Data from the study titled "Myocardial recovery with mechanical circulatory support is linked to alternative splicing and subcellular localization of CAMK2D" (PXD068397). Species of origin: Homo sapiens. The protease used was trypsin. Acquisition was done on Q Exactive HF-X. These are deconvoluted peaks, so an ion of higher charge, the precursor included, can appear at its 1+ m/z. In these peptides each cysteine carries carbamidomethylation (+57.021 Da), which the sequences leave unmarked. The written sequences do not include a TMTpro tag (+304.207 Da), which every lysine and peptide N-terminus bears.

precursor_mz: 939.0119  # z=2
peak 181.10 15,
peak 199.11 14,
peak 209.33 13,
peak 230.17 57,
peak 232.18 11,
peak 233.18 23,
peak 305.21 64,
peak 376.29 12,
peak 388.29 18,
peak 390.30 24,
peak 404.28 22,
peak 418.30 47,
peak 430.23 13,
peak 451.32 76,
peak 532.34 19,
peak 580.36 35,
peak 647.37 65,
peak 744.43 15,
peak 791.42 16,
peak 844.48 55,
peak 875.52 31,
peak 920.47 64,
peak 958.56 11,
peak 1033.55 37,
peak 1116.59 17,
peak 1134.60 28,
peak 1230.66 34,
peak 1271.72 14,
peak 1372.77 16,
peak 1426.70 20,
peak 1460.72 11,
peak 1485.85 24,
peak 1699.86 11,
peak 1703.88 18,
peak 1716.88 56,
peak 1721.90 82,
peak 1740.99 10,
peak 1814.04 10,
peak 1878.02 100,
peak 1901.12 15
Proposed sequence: LNDGSQ[+0.9840]ITYEK
Posterior probability: 0.99
Alternative assignments: none in contention
Modifications: deamidation on Q6 | Chemical formula: C70[13C]14H135N15[15N]4O28 | Calculated mass: 1876.0075 Da | Explained intensity: 49% | Source protein: Apoptosis-inducing factor 1, mitochondrial (AIFM1, O95831) | Residues: 245-255 | Organism: Homo sapiens | Measured neutral mass: 1876.009 Da | Residues whose order the peaks leave open: G4-S5
Peaks accounted for: 451.32 -> y1+, 647.37 -> b3+, 920.47 -> b6+, 305.21 -> intact tag, 844.48 -> y4+, 418.30 -> b1+, 1033.55 -> b7+, 580.36 -> y2+, 1230.66 -> y8+, 1134.60 -> b8+, 390.30 -> a1+, 1426.70 -> b10+, 532.34 -> b2+, 1116.59 -> b8-H2O+, 791.42 -> b5+